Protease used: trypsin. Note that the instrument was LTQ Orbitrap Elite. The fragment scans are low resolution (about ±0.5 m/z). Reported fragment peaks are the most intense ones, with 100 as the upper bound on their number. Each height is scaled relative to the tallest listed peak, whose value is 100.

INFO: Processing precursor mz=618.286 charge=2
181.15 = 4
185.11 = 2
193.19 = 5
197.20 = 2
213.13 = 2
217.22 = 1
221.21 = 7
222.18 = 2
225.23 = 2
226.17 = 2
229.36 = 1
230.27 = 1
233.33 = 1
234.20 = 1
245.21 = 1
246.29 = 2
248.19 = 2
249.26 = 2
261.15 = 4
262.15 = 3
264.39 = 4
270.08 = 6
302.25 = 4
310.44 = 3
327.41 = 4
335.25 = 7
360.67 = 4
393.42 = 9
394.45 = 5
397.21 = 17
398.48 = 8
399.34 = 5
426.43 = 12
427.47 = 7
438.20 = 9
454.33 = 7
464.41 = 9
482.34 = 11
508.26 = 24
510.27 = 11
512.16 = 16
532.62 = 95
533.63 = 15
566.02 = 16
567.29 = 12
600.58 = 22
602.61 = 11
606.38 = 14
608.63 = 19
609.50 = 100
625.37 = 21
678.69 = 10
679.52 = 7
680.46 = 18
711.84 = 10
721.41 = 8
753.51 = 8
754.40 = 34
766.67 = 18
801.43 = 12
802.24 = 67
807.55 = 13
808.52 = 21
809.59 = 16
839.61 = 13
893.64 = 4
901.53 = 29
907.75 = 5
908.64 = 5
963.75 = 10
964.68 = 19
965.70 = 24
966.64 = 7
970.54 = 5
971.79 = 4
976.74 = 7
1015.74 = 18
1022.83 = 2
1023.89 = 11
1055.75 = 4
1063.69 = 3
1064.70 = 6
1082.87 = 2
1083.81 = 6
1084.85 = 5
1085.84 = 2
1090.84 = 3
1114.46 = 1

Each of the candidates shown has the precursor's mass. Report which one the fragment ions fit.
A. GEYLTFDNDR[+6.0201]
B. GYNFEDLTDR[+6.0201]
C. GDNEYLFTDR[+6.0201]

Answer B: GYNFEDLTDR[+6.0201].

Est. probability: 0.99
Peak annotations:
prec-H2O²⁺ 609.50
y(6) 754.40
y(7) 901.53
y(8)²⁺ 508.26
y(5) 625.37
y(3) 397.21
b(4) 482.34
y(4) 510.27
a(4) 454.33
b(2) 221.21
b(3) 335.25
a(2) 193.19
y(1) 181.15